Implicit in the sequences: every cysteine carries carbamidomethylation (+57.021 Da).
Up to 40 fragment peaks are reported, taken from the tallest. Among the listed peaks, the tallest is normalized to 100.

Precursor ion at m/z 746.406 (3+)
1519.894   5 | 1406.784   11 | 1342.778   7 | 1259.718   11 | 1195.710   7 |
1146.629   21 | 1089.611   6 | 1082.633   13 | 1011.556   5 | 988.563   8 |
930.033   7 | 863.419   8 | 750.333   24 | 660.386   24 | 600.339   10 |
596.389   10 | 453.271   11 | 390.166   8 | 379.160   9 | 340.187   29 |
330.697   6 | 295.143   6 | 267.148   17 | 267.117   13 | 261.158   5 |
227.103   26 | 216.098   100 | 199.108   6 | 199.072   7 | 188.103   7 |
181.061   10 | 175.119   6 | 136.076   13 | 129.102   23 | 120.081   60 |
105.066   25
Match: SQYPEIIFLGTGSAIPM[+15.9949]KIR
Confidence in the match: 99%
Close rivals: nothing close
Formula: C102H165N25O29S; Matched intensity: 77%; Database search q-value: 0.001; Species: Homo sapiens; Measured neutral mass: 2236.196 Da; Order not fixed by the main ion series: S1-Q2, P4-I7, G12-I15, P16-I19
Labelled peaks: immonium F (120.081) | immonium Y (136.076) | y1 (175.119) | a2 (188.103) | b2-NH3 (199.072) | internal PE-CO (199.108) | b2 (216.098) | internal PE (227.103) | internal IF (261.158) | y5++ (330.697) | internal PEI (340.187) | b3 (379.160) | internal YPE (390.166) | internal PEII (453.271) | y5-CH4SO (596.389) | internal PEIIF (600.339) | y5 (660.386) | y17++ (930.033) | y9 (988.563) | y18++ (1011.556) | y11-CH4SO (1082.633) | y10 (1089.611) | y11 (1146.629) | y12-CH4SO (1195.710) | y12 (1259.718) | y13-CH4SO (1342.778) | y13 (1406.784)

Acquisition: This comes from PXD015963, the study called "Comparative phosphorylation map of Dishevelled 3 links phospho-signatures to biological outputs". Organism(s): Homo sapiens. Conditions of this sample: strain: HEK293T; material: cells, anti-FLAG immunoprecipitate (DVL3 gel band); genotype: FLAG-DVL3 overexpression; treatment: CK2α co-expression; extract: unenriched digest. Proteins were proteolysed with trypsin. Instrument: LTQ Orbitrap Elite (fragmentation by HCD).